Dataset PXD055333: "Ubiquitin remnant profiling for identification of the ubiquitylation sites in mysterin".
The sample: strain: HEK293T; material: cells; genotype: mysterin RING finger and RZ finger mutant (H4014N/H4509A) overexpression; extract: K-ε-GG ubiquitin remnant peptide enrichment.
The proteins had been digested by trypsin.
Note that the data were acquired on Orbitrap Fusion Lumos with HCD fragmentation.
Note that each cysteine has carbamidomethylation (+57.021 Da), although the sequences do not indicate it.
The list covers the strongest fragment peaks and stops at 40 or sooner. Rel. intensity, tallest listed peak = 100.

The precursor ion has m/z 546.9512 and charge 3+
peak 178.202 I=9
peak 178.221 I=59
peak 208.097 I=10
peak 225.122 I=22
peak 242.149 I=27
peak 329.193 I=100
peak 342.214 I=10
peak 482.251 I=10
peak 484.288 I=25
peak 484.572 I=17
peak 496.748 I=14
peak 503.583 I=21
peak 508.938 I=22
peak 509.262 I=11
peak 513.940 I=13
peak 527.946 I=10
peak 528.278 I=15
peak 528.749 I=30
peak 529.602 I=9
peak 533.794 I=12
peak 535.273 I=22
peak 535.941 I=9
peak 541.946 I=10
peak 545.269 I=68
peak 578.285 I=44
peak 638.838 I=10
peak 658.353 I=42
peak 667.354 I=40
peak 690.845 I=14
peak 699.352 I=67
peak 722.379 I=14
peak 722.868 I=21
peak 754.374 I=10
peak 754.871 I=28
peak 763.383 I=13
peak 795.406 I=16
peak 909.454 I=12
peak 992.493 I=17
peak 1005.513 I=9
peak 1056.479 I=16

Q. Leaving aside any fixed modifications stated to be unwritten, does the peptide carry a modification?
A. Yes. To report: a diglycine remnant of ubiquitin on K3 and oxidation on M5.

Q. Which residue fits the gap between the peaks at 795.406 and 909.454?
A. A gap of 114.048 fits asparagine (N), residue mass 114.043.

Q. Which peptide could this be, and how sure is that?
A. LQK[GG]VM[Oxidation]NHITDGPR
Probability: 99%

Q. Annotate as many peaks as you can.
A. y3 (329.19), y5 (545.27), y11^2 (699.35), y10^2 (578.29), y6 (658.35), y11-64^2 (667.35), y9^2 (528.75), y12-17^2 (754.87), b2 (242.15), b3 (484.29), b2-17 (225.12), y9-64 (992.49), y7 (795.41), y11-17^2 (690.85), y9-64^2 (496.75), y12^2 (763.38), y8 (909.45), internal K[GG]V (342.21), y12-18^2 (754.37)